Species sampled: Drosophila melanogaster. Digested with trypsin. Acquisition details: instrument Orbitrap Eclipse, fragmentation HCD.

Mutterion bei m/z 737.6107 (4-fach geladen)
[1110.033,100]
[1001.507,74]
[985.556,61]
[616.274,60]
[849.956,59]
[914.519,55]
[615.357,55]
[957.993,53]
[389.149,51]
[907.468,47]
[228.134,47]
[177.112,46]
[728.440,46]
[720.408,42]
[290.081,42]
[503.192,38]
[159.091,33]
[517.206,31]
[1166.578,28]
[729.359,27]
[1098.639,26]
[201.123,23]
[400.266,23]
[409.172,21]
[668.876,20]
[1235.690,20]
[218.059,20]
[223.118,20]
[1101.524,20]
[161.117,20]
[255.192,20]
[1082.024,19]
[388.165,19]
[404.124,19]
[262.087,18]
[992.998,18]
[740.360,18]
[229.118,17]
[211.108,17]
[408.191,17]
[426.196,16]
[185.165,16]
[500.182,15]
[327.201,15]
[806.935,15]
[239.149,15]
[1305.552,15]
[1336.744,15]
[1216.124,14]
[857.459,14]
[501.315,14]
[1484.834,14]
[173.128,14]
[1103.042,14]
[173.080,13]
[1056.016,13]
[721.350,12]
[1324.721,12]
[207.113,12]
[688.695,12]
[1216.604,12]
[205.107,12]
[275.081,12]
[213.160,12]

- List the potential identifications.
  INC(+57.02)EVIGC(+57.02)STDSQFTHLAWINTPRK
How sure: 99%

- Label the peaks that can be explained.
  {"W immonium": 159.091, "VI-CO internal": 185.165, "EV-CO internal": 201.123, "b2-NH3+": 211.108, "VI internal": 213.160, "GC(+57.02) internal": 218.059, "b2+": 228.134, "EV internal": 229.118, "C(+57.02)E-CO internal": 262.087, "NC(+57.02) internal": 275.081, "C(+57.02)E internal": 290.081, "b3+": 388.165, "C(+57.02)EV internal": 389.149, "y3+": 400.266, "NC(+57.02)E internal": 404.124, "b4-NH3+": 500.182, "y4+": 501.315, "NC(+57.02)EV internal": 503.192, "b4+": 517.206, "y5+": 615.357, "b5+": 616.274, "y11++": 668.876, "y18+++": 721.350, "y6+": 728.440, "b6+": 729.359, "y19+++": 740.360, "y14++": 849.956, "y15++": 907.468, "y7+": 914.519, "y16++": 957.993, "y8+": 985.556, "y17-NH3++": 992.998, "y17++": 1001.507, "y9+": 1098.639, "y19-NH3++": 1101.524, "y19++": 1110.033, "y20++": 1166.578, "y10+": 1235.690, "y11+": 1336.744}

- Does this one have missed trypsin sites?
  The chain stayed uncut after R24, which makes 1.

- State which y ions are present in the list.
  y3, y4, y5, y6, y7, y8, y9, y10, y11, y14, y15, y16, y17, y18, y19 and y20.